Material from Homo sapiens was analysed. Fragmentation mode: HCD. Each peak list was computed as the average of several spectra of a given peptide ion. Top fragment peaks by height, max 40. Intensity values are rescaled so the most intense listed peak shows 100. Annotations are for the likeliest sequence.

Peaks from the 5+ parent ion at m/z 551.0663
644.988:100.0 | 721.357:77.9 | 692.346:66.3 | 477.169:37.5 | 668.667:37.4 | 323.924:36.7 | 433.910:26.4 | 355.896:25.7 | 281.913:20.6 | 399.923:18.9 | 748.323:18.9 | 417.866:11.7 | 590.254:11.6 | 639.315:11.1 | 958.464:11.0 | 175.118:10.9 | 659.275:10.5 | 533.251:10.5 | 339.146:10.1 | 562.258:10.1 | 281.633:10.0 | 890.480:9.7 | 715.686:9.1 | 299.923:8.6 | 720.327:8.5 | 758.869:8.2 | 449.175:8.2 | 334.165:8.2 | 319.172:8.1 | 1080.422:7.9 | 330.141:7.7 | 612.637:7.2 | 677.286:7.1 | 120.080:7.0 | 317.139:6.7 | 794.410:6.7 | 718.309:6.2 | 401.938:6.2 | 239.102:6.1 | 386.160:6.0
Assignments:
* 120.080 = imm. F
* 175.118 = y1
* 317.139 = b2
* 319.172 = y3
* 330.141 = b5-H2O++
* 339.146 = b5++
* 449.175 = a3
* 477.169 = b3
* 562.258 = a4
* 590.254 = b4
* 612.637 = y16+++
* 644.988 = y17+++
* 659.275 = b5-H2O
* 668.667 = y18+++
* 677.286 = b5
* 692.346 = y19+++
* 720.327 = a6
* 721.357 = y20+++
* 748.323 = b6
* 758.869 = y14++
* 794.410 = y8
* 958.464 = y17-NH3++
Interpretation: RC[Carbamidomethyl]C[Carbamidomethyl]ISAAPYRGVSC[Carbamidomethyl]YRGLTGFGSR
Estimated probability: 0.90
Molecular formula: C115H183N39O34S3 | Matched intensity: 67% | From protein: Keratin, type II cuticular Hb5 (KRT85, P78386) | Protein positions: 31-54 | Order not shown by the fragments: R1-C2, Y9-R10, G11-R16, G17-F21, G22-S23